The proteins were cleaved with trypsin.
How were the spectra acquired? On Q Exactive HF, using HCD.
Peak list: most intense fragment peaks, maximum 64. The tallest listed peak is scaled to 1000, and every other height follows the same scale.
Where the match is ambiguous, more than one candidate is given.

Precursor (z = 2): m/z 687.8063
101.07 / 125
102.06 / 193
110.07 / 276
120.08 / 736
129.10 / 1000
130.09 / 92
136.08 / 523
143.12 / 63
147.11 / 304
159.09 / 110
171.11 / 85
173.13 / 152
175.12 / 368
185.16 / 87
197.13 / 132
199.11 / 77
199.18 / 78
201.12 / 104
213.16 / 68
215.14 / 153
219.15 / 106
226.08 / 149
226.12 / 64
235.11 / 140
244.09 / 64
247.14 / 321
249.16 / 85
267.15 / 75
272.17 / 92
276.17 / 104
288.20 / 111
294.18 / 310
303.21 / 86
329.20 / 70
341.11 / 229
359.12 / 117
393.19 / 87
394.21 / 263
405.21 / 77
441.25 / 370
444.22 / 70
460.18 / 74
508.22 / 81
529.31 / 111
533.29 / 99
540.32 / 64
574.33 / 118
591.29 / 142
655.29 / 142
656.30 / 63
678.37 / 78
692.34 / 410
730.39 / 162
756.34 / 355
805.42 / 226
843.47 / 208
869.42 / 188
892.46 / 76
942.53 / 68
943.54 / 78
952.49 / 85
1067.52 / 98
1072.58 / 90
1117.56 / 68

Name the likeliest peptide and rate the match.
ENDFLTFDAM(+15.99)R
ID confidence: very high, 99%

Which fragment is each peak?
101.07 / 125 [n/a]
102.06 / 193 [a(1)]
110.07 / 276 [n/a]
120.08 / 736 [imm(F)]
129.10 / 1000 [n/a]
130.09 / 92 [n/a]
136.08 / 523 [n/a]
143.12 / 63 [n/a]
147.11 / 304 [n/a]
159.09 / 110 [n/a]
171.11 / 85 [n/a]
173.13 / 152 [n/a]
175.12 / 368 [y(1)]
185.16 / 87 [n/a]
197.13 / 132 [n/a]
199.11 / 77 [n/a]
199.18 / 78 [n/a]
201.12 / 104 [n/a]
213.16 / 68 [n/a]
215.14 / 153 [n/a]
219.15 / 106 [n/a]
226.08 / 149 [b(2)-H2O]
226.12 / 64 [n/a]
235.11 / 140 [n/a]
244.09 / 64 [b(2)]
247.14 / 321 [n/a]
249.16 / 85 [n/a]
267.15 / 75 [n/a]
272.17 / 92 [n/a]
276.17 / 104 [n/a]
288.20 / 111 [n/a]
294.18 / 310 [n/a]
303.21 / 86 [n/a]
329.20 / 70 [y(3)-CH4SO]
341.11 / 229 [b(3)-H2O]
359.12 / 117 [b(3)]
393.19 / 87 [y(3)]
394.21 / 263 [n/a]
405.21 / 77 [n/a]
441.25 / 370 [n/a]
444.22 / 70 [y(4)-CH4SO]
460.18 / 74 [n/a]
508.22 / 81 [y(4)]
529.31 / 111 [n/a]
533.29 / 99 [n/a]
540.32 / 64 [n/a]
574.33 / 118 [n/a]
591.29 / 142 [y(5)-CH4SO]
655.29 / 142 [y(5)]
656.30 / 63 [n/a]
678.37 / 78 [n/a]
692.34 / 410 [y(6)-CH4SO]
730.39 / 162 [n/a]
756.34 / 355 [y(6)]
805.42 / 226 [y(7)-CH4SO]
843.47 / 208 [n/a]
869.42 / 188 [y(7)]
892.46 / 76 [n/a]
942.53 / 68 [n/a]
943.54 / 78 [n/a]
952.49 / 85 [y(8)-CH4SO]
1067.52 / 98 [y(9)-CH4SO]
1072.58 / 90 [n/a]
1117.56 / 68 [n/a]

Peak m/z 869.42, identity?
It is y(7) at m/z 869.42: the last 7 residues (LTFDAMR), charge 1+.

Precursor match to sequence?
Theoretical m/z = 687.8034, thus error = +4.3 ppm.

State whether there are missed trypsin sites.
Missed sites: 0.

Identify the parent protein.
General transcription and DNA repair factor IIH helicase subunit XPD (ERCC2, P18074), residues 648 to 658.